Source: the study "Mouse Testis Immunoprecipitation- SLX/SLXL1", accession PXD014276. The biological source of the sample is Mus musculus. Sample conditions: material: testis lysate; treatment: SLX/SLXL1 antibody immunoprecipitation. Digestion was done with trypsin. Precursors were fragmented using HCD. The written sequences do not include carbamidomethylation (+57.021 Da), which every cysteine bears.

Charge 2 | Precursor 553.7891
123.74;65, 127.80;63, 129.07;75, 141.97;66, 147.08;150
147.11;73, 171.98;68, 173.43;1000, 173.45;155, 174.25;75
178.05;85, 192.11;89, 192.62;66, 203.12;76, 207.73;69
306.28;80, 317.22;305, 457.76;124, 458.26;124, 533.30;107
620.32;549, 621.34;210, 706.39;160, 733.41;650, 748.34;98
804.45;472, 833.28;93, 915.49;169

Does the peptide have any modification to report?
No, there is none to report.

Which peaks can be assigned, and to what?
147.08 a2+, 147.11 y1+, 317.22 y3+, 457.76 y9-H2O++, 458.26 y9-H2O++ isotope, 533.30 y5+, 620.32 y6+, 733.41 y7+, 804.45 y8+, 915.49 y9-NH3+

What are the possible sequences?
SSQALSTDGLK, very high